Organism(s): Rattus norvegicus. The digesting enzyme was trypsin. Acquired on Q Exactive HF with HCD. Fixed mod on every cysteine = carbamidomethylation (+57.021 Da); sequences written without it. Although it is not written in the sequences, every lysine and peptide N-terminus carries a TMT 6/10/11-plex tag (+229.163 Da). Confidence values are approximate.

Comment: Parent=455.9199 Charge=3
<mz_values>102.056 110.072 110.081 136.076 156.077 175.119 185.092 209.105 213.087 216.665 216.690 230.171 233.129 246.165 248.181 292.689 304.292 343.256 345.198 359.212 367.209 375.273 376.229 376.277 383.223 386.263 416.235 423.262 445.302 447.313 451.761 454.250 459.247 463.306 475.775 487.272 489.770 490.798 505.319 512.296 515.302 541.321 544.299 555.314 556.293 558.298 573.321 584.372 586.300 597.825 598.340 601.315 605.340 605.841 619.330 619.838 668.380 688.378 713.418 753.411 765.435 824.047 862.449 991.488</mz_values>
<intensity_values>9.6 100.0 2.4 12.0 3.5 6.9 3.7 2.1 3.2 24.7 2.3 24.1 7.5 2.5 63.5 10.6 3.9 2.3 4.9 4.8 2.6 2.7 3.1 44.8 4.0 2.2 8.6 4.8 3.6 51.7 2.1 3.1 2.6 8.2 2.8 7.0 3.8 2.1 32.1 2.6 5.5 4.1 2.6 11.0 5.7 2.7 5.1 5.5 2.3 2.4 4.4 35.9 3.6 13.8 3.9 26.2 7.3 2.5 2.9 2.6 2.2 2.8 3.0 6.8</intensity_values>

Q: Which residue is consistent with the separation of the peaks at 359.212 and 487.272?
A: Taking the difference yields 128.060, in agreement with glutamine (Q), residue mass 128.059.

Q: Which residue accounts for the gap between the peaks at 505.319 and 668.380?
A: gap=163.061; residue=tyrosine (Y); residue mass=163.063

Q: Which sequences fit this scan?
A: EQNPYEK
Conf.: confident

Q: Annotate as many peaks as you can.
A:
- imm. E, 102.056
- imm. Y, 136.076
- intact tag, 230.171
- b1+, 359.212
- y1+, 376.277
- y4++, 383.223
- b2+, 487.272
- y2+, 505.319
- a3+, 573.321
- b3+, 601.315
- y3+, 668.380
- y4+, 765.435
- y5-NH3+, 862.449

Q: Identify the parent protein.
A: Pituitary tumor-transforming gene 1 protein-interacting protein (Pttg1ip, Q6P767), residues 167 to 173.

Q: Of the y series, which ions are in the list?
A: y1, y2, y3 and y4.